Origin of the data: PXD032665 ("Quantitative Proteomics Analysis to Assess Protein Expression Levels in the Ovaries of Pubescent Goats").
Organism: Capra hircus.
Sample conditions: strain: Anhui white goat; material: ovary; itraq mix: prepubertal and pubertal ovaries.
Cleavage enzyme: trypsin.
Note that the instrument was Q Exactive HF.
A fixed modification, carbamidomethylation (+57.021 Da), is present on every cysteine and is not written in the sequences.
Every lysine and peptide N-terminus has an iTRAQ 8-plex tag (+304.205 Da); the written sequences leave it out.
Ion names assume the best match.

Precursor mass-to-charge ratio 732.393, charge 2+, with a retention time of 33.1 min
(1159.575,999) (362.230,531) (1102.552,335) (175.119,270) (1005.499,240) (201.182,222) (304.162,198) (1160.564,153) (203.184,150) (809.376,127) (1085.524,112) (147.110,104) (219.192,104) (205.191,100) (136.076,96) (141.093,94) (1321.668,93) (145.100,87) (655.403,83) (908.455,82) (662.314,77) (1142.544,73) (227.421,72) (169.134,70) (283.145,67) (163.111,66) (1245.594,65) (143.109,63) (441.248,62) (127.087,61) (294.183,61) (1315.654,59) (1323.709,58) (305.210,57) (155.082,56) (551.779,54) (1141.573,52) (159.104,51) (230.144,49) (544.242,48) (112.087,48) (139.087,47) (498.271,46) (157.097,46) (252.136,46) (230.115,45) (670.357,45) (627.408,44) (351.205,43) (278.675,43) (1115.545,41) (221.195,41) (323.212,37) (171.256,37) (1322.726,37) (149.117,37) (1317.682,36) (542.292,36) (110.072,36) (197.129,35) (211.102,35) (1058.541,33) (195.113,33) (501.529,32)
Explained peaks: 112.087 = imm R-NH3, 175.119 = y1, 294.183 = int. PPV, 304.162 = y2, 305.210 = whole tag, 362.230 = b1, 441.248 = int. PPVF, 544.242 = y4-NH3, 551.779 = y9 2+, 627.408 = a4, 655.403 = b4, 662.314 = y5, 670.357 = int. PPVFTQ, 809.376 = y6, 908.455 = y7, 1005.499 = y8, 1085.524 = y9-NH3, 1102.552 = y9
Proposed peptides:
* GPPVFTQEER 0.99
Modified residues: only the fixed ones
Elemental formula: C58[13C]7H102N17[15N]O20
Monoisotopic mass: 1462.7723 Da
Bond coverage: 7 of 9
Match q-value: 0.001
Precursor neutral mass: 1462.771 Da
Residues the ladder does not order: T6-E8